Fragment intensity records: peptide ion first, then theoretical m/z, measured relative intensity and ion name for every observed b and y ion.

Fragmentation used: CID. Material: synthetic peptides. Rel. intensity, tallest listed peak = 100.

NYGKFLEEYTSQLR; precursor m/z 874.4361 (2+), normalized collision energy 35
BEGIN PEAKS
288.20 : 5 y2+
416.26 : 10 y3+
463.23 : 47 b4+
503.29 : 40 y4+
569.79 : 2 y9++
604.34 : 48 y5+
610.30 : 40 b5+
643.32 : 1 y10++
666.81 : 1 b11++
707.37 : 5 y11++
723.38 : 58 b6+
730.84 : 2 b12++
735.88 : 4 y12++
767.40 : 63 y6+
787.38 : 2 b13++
817.41 : 33 y13++
852.43 : 42 b7+
896.45 : 70 y7+
981.47 : 28 b8+
1025.49 : 100 y8+
1138.57 : 74 y9+
1144.53 : 25 b9+
1245.58 : 17 b10+
1285.64 : 79 y10+
1332.61 : 7 b11+
1460.67 : 7 b12+
1573.75 : 11 b13+
END PEAKS

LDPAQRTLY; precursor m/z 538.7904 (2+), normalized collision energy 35
BEGIN PEAKS
182.08 : 5 y1+
229.12 : 3 b2+
295.17 : 2 y2+
391.71 : 2 b7++
424.73 : 100 y7++
448.25 : 27 b8++
482.25 : 2 y8++
552.31 : 2 y4+
680.37 : 2 y5+
681.37 : 2 b6+
782.42 : 3 b7+
848.46 : 10 y7+
895.50 : 7 b8+
END PEAKS

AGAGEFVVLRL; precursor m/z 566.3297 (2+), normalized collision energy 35
BEGIN PEAKS
288.20 : 10 y2+
386.17 : 5 b5+
401.29 : 11 y3+
500.78 : 100 b10++
502.30 : 4 y9++
530.81 : 1 y10++
533.24 : 6 b6+
599.42 : 14 y5+
632.30 : 9 b7+
731.37 : 7 b8+
746.49 : 18 y6+
844.46 : 8 b9+
875.53 : 3 y7+
932.56 : 4 y8+
1000.56 : 1 b10+
END PEAKS

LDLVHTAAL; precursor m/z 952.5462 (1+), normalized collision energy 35
BEGIN PEAKS
512.28 : 21 y5+
578.33 : 18 b5+
611.35 : 2 y6+
679.38 : 33 b6+
724.44 : 10 y7+
750.41 : 56 b7+
821.45 : 100 b8+
839.46 : 7 y8+
END PEAKS

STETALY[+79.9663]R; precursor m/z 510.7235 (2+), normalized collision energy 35
BEGIN PEAKS
175.12 : 7 y1+
189.09 : 11 b2+
301.64 : 4 y4++
318.13 : 8 b3+
416.68 : 19 y6++
418.15 : 54 y2+
419.18 : 39 b4+
467.21 : 9 y7++
490.21 : 45 b5+
531.23 : 100 y3+
602.27 : 54 y4+
603.30 : 40 b6+
703.32 : 59 y5+
832.36 : 30 y6+
846.33 : 7 b7+
END PEAKS

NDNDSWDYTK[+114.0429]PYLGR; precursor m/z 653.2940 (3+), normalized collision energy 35
BEGIN PEAKS
230.08 : 5 b2+
232.14 : 2 y2+
303.17 : 14 y5++
344.12 : 6 b3+
345.22 : 3 y3+
459.15 : 4 b4+
474.77 : 10 y7++
508.29 : 6 y4+
546.18 : 3 b5+
556.30 : 17 y8++
605.34 : 100 y5+
613.81 : 6 y9++
677.27 : 11 b10++
706.85 : 6 y10++
732.26 : 2 b6+
750.37 : 12 y11++
807.88 : 11 y12++
847.29 : 11 b7+
864.90 : 29 y13++
922.42 : 6 y14++
948.53 : 2 y7+
1010.35 : 4 b8+
1111.59 : 2 y8+
1353.53 : 3 b10+
END PEAKS

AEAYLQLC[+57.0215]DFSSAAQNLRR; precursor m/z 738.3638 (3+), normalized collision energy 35
BEGIN PEAKS
272.12 : 8 b3+
435.19 : 8 b4+
458.26 : 2 y8++
501.78 : 2 y9++
548.27 : 15 b5+
575.31 : 3 y10++
632.82 : 6 y11++
676.33 : 11 b6+
712.84 : 46 y12++
769.38 : 58 y13++
789.41 : 8 b7+
833.41 : 100 y14++
889.95 : 95 y15++
971.48 : 56 y16++
1007.00 : 75 y17++
END PEAKS

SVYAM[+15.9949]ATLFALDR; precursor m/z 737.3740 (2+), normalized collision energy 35
BEGIN PEAKS
290.15 : 10 y2+
350.17 : 6 b3+
403.23 : 18 y3+
421.21 : 5 b4+
474.27 : 35 y4+
527.27 : 4 y9++
562.79 : 5 y10++
568.24 : 5 b5+
621.34 : 67 y5+
639.28 : 8 b6+
644.32 : 100 y11++
693.86 : 3 y12++
835.47 : 48 y7+
853.41 : 11 b8+
906.50 : 33 y8+
1000.48 : 10 b9+
1053.54 : 34 y9+
1071.52 : 7 b10+
1124.58 : 19 y10+
1184.60 : 6 b11+
1287.64 : 9 y11+
1299.63 : 5 b12+
END PEAKS

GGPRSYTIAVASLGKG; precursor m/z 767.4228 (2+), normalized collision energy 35
BEGIN PEAKS
261.16 : 20 y3+
368.20 : 5 b4+
374.24 : 11 y4+
416.72 : 3 b8++
452.24 : 17 b9++
455.24 : 3 b5+
458.78 : 5 y10++
461.27 : 20 y5+
501.77 : 26 b10++
532.31 : 38 y6+
537.29 : 18 b11++
540.31 : 3 y11++
580.81 : 16 b12++
583.82 : 9 y12++
618.30 : 13 b6+
631.38 : 14 y7+
637.35 : 8 b13++
661.88 : 3 y13++
665.86 : 15 b14++
702.41 : 33 y8+
710.40 : 16 y14++
719.35 : 13 b7+
729.91 : 100 b15++
738.91 : 24 y15++
815.50 : 8 y9+
832.43 : 30 b8+
903.47 : 57 b9+
916.55 : 11 y10+
1002.54 : 85 b10+
1073.57 : 76 b11+
1079.61 : 2 y11+
1160.61 : 36 b12+
1166.64 : 5 y12+
1273.69 : 77 b13+
1322.74 : 2 y13+
1330.71 : 75 b14+
END PEAKS

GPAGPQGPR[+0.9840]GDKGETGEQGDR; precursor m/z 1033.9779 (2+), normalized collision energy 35
BEGIN PEAKS
475.23 : 10 y4+
508.25 : 5 b6+
565.27 : 4 b7+
604.27 : 1 y5+
661.29 : 4 y6+
662.33 : 2 b8+
762.34 : 14 y7+
780.36 : 1 y15++
819.41 : 1 b9+
891.38 : 4 y8+
892.91 : 6 y17++
921.42 : 30 y18++
948.40 : 50 y9+
956.94 : 18 y19++
991.46 : 14 b11+
1005.47 : 2 y20++
1076.50 : 57 y10+
1119.55 : 4 b12+
1191.52 : 6 y11+
1248.55 : 100 y12+
1305.62 : 4 b14+
1406.67 : 1 b15+
1502.68 : 3 y14+
1559.70 : 5 y15+
1592.73 : 2 b17+
1892.84 : 8 b20+
END PEAKS

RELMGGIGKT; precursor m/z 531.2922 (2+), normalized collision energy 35
BEGIN PEAKS
248.16 : 4 y2+
286.15 : 2 b2+
305.18 : 7 y3+
399.24 : 6 b3+
418.27 : 2 y4+
471.76 : 20 b9++
475.29 : 2 y5+
587.30 : 5 b5+
644.32 : 15 b6+
663.35 : 2 y7+
757.40 : 100 b7+
776.43 : 2 y8+
814.42 : 80 b8+
905.48 : 2 y9+
942.52 : 16 b9+
END PEAKS